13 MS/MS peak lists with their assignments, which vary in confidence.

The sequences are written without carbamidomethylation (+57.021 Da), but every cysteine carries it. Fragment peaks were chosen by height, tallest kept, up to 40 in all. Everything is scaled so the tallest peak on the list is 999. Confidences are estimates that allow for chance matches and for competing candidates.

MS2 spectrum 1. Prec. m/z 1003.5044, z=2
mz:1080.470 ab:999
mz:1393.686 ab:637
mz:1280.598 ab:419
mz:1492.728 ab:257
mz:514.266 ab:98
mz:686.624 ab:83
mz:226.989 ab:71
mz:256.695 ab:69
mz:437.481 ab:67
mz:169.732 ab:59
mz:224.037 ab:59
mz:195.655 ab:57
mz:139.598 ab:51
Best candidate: TVQNAVITVPAYFN(-17.03)DSQR
Confidence in the match: 30%
Other candidates: TVQNAVITVPAYFNDSQ(-17.03)R [5%]
Positional isomers that this scan does not fully resolve.
What each peak is for the first candidate: 514.27 b(5), 1080.47 y(9), 1280.60 y(11), 1393.69 y(12), 1492.73 y(13)

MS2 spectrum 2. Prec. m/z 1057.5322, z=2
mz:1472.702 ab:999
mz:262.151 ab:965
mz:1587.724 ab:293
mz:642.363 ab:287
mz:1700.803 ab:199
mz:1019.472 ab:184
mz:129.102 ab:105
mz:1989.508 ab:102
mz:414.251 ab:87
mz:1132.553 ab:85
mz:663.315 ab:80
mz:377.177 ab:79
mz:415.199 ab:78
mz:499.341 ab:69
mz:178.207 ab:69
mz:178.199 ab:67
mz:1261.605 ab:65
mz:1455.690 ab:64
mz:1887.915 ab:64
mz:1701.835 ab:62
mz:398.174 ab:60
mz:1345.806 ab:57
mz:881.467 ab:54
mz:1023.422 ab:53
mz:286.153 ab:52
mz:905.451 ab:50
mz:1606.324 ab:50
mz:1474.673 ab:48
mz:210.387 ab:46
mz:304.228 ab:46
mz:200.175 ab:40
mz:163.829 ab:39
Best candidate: KVWLDPNEINEIANTN(+0.98)SR
Confidence in the match: 99%
Intensity explained: 77%
What each peak is: 200.18 a(2), 262.15 y(2), 286.15 int. VW, 377.18 y(3), 414.25 b(3), 415.20 int. WLD, 642.36 b(5), 663.32 y(6), 1019.47 y(9), 1132.55 y(10), 1261.61 y(11), 1455.69 y(13)-17, 1472.70 y(13), 1587.72 y(14), 1700.80 y(15)

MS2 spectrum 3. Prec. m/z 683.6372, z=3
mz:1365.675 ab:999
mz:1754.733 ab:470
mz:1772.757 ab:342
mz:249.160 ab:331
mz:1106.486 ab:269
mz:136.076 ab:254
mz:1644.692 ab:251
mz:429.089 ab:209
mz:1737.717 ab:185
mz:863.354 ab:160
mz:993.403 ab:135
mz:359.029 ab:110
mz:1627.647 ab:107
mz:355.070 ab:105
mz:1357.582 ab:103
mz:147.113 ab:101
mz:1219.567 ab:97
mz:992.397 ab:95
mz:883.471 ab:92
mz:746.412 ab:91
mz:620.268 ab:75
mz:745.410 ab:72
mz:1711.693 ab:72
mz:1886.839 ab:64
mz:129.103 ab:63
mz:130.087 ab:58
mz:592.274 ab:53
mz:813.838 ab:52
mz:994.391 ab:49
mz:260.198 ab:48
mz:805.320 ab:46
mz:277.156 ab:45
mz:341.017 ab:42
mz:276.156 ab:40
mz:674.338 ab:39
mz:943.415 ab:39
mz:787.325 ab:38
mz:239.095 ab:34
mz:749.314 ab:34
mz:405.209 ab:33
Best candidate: YIQATDLSEASQEAVEEK and a calcium ion in place of two protons (+37.947 Da), position not fixed by the fragments
Confidence in the match: 40%
What each peak is: 129.10 y(1)-18, 130.09 y(1)-17, 136.08 imm(Y), 147.11 y(1), 249.16 a(2), 276.16 y(2), 277.16 b(2), 405.21 b(3), 787.33 y(14)^2, 813.84 y(15)-18^2, 943.42 y(17)^2, 1357.58 y(12), 1644.69 b(15), 1754.73 y(16)-18, 1772.76 y(16)

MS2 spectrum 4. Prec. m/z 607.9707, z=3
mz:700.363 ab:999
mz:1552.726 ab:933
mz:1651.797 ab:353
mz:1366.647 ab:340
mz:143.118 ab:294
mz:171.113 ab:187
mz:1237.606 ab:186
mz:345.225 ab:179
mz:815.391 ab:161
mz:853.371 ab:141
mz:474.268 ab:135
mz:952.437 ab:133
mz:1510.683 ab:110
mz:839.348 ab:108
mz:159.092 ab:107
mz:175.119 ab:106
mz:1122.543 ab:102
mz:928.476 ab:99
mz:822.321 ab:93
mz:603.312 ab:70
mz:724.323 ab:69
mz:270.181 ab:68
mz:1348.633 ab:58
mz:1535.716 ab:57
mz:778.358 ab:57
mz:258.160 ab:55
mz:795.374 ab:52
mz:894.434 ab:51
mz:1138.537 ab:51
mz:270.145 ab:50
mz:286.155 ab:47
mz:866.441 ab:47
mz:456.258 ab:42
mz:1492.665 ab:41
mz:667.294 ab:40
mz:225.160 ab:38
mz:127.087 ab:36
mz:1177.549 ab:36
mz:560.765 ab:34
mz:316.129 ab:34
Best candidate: GLVWETSVLDPEEGIR with a sodium ion in place of a proton (+21.982 Da); the site is not settled
Confidence in the match: 90%
From protein: Citrate synthase (LOC113496076, A0A7E5VS57)
What each peak is: 143.12 a(2), 159.09 imm(W), 171.11 b(2), 175.12 y(1), 258.16 int. VW-28, 270.18 b(3), 286.16 int. VW, 345.23 y(3), 456.26 b(4), 474.27 y(4), 603.31 y(5), 700.36 y(6), 815.39 y(7), 866.44 a(8), 894.43 b(8), 928.48 y(8), 1122.54 b(10), 1348.63 b(12), 1366.65 y(12), 1552.73 y(13), 1651.80 y(14)

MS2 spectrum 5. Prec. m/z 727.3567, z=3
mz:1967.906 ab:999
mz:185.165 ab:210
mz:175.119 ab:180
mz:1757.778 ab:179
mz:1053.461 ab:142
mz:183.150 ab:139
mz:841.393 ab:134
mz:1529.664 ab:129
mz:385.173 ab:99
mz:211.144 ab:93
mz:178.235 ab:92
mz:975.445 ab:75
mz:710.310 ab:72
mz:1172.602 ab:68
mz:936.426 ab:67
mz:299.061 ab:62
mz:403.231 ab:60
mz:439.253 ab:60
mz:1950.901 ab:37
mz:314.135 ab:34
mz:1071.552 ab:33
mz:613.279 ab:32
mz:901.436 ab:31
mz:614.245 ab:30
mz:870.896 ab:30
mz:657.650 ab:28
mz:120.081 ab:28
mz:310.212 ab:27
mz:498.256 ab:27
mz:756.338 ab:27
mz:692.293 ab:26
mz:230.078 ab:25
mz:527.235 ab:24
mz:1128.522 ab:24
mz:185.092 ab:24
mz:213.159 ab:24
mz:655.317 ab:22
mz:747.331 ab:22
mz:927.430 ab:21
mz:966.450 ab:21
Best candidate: IVPIVEPEVLPDGEHDLDR with a calcium ion in place of two protons (+37.947 Da); the site is not settled
Confidence in the match: 90%
What each peak is: 175.12 y(1), 183.15 int. PI-28, 185.17 a(2), 211.14 int. PI, 213.16 b(2), 310.21 b(3), 403.23 y(3), 439.25 int. PIVE, 527.24 y(9)^2, 655.32 y(5), 756.34 y(13)-18^2, 841.39 y(7), 927.43 y(16)-17^2, 975.45 y(17)-18^2, 1053.46 y(9), 1529.66 y(13), 1757.78 y(15), 1950.90 y(17)-17, 1967.91 y(17)

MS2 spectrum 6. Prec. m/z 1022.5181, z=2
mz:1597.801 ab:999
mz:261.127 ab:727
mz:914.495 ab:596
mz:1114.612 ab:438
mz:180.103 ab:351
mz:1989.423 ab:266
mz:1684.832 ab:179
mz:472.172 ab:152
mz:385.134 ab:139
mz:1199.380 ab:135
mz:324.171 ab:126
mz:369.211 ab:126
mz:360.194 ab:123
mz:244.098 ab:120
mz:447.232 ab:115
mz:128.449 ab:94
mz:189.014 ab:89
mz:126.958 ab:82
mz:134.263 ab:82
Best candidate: LM(+15.99)VSPDGDVTVTNDGAT(-18.01)ILK
Confidence in the match: 15%
Other candidates: LM(+15.99)VSPDGDVTVT(-18.01)NDGATILK [15%]; LM(+15.99)VSPDGDVTVTND(-18.01)GATILK [10%]
Positional isomers that this scan does not fully resolve.
What each peak is for the first candidate: 261.13 b(2), 360.19 b(3), 385.13 int. PDGD, 447.23 b(4), 914.50 y(9), 1114.61 y(11), 1597.80 y(16), 1684.83 y(17)

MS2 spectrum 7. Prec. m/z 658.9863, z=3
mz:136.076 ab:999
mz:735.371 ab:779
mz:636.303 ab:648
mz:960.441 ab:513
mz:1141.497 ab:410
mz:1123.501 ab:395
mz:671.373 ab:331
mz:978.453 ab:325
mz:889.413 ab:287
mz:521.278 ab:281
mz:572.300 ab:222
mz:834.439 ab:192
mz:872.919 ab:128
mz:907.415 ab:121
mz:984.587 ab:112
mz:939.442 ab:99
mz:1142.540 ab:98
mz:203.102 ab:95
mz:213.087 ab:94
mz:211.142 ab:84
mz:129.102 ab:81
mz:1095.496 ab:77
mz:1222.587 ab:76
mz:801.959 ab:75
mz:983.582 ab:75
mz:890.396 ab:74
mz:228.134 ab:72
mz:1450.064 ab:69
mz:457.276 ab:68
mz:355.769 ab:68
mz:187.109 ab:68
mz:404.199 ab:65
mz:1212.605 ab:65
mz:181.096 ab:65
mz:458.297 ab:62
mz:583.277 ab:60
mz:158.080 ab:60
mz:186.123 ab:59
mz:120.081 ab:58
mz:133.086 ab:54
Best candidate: ETALNNLEAYVVDVQM(+15.99)K and a sodium ion in place of a proton (+21.982 Da), position not fixed by the fragments
Confidence in the match: 40%
What each peak is: 129.10 y(1)-18, 136.08 imm(Y), 203.10 a(2), 213.09 b(2)-18, 228.13 int. LN, 404.20 y(3)-18, 457.28 y(4)-64, 521.28 y(4), 572.30 y(5)-64, 636.30 y(5), 671.37 y(6)-64, 735.37 y(6), 834.44 y(7), 889.41 b(8)-18, 890.40 b(8)-17, 907.42 b(8), 960.44 b(9)-18, 978.45 b(9), 1123.50 b(10)-18

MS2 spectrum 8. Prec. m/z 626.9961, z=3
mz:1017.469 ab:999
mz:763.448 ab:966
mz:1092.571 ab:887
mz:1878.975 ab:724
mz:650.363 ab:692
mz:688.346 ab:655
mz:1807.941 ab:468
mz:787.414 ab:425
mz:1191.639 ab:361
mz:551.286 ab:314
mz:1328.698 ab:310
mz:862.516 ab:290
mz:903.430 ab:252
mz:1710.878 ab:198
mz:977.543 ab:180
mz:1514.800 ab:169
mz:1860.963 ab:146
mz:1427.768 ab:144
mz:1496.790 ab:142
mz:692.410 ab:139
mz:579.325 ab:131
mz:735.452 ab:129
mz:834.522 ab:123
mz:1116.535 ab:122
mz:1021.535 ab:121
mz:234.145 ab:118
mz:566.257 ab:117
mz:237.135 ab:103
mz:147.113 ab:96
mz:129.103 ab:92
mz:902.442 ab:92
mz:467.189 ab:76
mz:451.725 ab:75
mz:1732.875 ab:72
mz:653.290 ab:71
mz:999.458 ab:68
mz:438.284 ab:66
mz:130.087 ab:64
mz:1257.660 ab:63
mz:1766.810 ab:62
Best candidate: APIRPDLVN(+0.98)DVHVSMSK
Confidence in the match: 99%
Intensity explained: 92%
What each peak is: 129.10 y(1)-18, 130.09 y(1)-17, 147.11 y(1), 234.15 y(2), 237.14 int. VH, 438.28 b(4), 451.73 y(8)^2, 467.19 int. N(+0.98)DVH, 551.29 y(5), 579.33 int. PIRPD, 650.36 b(6), 688.35 y(6), 692.41 int. PIRPDL, 735.45 a(7), 763.45 b(7), 787.41 y(7), 834.52 a(8), 862.52 b(8), 902.44 y(8), 977.54 b(9), 999.46 y(9)-18, 1017.47 y(9), 1092.57 b(10), 1116.54 y(10), 1191.64 b(11), 1328.70 b(12), 1427.77 b(13), 1496.79 b(14)-18, 1514.80 b(14), 1710.88 y(15), 1732.88 b(16), 1807.94 y(16), 1878.98 prec

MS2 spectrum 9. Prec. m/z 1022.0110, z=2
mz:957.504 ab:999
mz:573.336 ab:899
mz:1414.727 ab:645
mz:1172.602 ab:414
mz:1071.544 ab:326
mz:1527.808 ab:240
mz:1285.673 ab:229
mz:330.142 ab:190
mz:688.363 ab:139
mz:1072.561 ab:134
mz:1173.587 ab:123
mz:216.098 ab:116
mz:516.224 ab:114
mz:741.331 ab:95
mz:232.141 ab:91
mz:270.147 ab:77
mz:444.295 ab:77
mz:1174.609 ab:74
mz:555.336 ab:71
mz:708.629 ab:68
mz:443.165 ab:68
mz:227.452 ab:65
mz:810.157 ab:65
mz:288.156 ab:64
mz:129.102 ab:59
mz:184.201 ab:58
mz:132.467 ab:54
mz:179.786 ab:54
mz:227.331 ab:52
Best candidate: TNNWIELTNPATN(+0.98)EVIGR
Confidence in the match: 99%
Intensity explained: 82%
What each peak is: 216.10 b(2), 232.14 y(2), 270.15 int. PAT, 330.14 b(3), 444.30 y(4), 516.22 b(4), 573.34 y(5), 688.36 y(6), 741.33 b(6)-17, 957.50 y(9), 1071.54 y(10), 1172.60 y(11), 1285.67 y(12), 1414.73 y(13), 1527.81 y(14)

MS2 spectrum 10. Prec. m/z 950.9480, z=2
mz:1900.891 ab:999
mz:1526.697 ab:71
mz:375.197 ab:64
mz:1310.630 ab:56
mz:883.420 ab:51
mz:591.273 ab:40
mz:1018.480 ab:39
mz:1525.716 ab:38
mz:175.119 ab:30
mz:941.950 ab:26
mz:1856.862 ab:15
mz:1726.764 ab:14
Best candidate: VFEVSLADLQADTDAER + a sodium ion in place of a proton (+21.982 Da) (site open)
Confidence in the match: 40%
What each peak is: 175.12 y(1), 375.20 y(3), 591.27 y(5), 883.42 b(8), 941.95 prec-18^2, 1018.48 y(9), 1310.63 b(12), 1525.72 y(14), 1526.70 b(14), 1726.76 b(16), 1900.89 prec

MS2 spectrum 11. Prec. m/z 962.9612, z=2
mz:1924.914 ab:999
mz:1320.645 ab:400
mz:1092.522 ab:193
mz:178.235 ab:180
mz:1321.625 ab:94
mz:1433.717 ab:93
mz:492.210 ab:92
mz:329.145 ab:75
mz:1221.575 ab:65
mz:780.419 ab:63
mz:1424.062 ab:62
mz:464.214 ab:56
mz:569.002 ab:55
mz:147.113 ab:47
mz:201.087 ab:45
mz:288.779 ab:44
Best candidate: AGAEYIVESTGVFTTTEK and a sodium ion in place of a proton (+21.982 Da), position not fixed by the fragments
Confidence in the match: 40%
What each peak is: 147.11 y(1), 329.15 b(4), 464.21 a(5), 492.21 b(5), 1092.52 y(10), 1221.58 y(11), 1433.72 y(13), 1924.91 prec

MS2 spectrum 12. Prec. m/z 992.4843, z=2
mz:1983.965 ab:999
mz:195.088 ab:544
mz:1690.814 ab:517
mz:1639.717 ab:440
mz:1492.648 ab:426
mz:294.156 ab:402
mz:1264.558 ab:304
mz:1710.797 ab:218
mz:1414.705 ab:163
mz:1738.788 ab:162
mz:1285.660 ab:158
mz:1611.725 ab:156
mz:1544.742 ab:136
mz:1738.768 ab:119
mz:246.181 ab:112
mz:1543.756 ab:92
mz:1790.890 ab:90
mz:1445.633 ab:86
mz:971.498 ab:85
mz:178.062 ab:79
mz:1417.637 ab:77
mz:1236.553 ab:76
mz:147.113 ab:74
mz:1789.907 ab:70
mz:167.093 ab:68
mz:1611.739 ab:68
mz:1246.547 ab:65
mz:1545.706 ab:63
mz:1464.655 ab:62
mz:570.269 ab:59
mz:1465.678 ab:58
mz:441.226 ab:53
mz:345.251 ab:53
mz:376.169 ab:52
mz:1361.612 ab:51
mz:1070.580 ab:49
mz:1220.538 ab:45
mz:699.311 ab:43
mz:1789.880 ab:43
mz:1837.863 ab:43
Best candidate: not identified

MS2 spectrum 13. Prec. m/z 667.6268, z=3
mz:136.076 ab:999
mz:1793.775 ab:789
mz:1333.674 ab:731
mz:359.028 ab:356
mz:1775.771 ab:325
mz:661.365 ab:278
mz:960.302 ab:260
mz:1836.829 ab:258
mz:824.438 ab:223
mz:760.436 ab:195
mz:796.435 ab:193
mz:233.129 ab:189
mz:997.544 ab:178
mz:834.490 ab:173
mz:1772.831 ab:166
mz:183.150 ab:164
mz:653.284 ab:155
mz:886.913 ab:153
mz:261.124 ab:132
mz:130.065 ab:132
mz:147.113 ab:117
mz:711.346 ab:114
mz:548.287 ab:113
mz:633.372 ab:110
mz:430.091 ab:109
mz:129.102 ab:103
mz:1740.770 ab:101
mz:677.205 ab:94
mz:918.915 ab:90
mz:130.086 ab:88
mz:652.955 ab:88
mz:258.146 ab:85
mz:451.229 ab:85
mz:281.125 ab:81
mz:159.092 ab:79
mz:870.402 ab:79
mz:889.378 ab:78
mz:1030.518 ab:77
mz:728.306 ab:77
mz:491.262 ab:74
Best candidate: YPIEHGIITNWDDM(+15.99)EK, carrying an aluminium ion in place of three protons (+23.958 Da) at an undetermined site
Confidence in the match: 40%
What each peak is: 129.10 y(1)-18, 130.09 y(1)-17, 136.08 imm(Y), 147.11 y(1), 159.09 imm(W), 233.13 a(2), 258.15 y(2)-18, 261.12 b(2), 677.21 y(5), 960.30 y(7)-17, 1740.77 y(14)

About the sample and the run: The study's record names Spodoptera frugiperda and Trichoplusia ni. The digest was prepared with trypsin. Fragment peaks have been charge-reduced to 1+ wherever their charge could be determined.